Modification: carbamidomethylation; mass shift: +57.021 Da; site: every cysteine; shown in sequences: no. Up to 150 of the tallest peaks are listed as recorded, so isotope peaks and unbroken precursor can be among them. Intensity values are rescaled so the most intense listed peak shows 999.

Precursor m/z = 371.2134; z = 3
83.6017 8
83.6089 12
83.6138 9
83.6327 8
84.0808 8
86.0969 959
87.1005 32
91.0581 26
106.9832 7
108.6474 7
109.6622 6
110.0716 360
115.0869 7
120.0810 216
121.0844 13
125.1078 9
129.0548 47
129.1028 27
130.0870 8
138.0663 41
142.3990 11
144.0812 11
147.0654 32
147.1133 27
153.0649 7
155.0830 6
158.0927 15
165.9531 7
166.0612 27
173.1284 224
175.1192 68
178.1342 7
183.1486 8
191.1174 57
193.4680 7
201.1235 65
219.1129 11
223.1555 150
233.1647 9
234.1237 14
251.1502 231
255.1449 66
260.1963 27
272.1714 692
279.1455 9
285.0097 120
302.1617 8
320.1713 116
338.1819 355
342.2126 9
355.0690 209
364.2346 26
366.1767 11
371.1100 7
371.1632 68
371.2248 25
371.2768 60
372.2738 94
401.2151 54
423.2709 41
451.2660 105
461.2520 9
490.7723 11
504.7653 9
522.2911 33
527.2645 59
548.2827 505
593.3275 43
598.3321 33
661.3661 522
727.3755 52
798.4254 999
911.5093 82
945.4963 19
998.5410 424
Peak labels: L/I immonium (86.0969), L/I immonium isotope (87.1005), H immonium (110.0716), F immonium (120.0810), F immonium isotope (121.0844), y1-NH3 (158.0927), a2 (173.1284), y1 (175.1192), b2 (201.1235), int LH-CO (223.1555), int LH (251.1502), y2-NH3 (255.1449), y2 (272.1714), int SLH-H2O (320.1713), int SLH (338.1819), int LHI (364.2346), y3 (401.2151), a4 (423.2709), b4 (451.2660), y8-H2O^2 (490.7723), int HIFE (527.2645), y4 (548.2827), y5 (661.3661), y6 (798.4254), y7 (911.5093), y8 (998.5410)
Rank 1: LSLHIFEPR
Reliability: near certain, 99%
Other candidates: nothing close
PTMs: none; Formula: C52H82N14O13; Precursor error: -0.2 ppm; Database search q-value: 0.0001

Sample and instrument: The specimen is from Arabidopsis thaliana. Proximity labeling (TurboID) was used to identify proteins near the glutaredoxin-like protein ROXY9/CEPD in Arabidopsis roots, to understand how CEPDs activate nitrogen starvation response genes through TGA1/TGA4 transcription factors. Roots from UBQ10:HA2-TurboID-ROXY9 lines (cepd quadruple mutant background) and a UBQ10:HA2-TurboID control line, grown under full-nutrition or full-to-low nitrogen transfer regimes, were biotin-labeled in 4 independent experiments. The sample: strain: Col-0; material: root; treatment: biotin 150 µM, 1 h; extract: streptavidin pull-down of biotinylated proteins. The protease used was trypsin. MS instrument: Q Exactive HF. Fragments with a clear isotope pattern were recalculated as singly charged ions.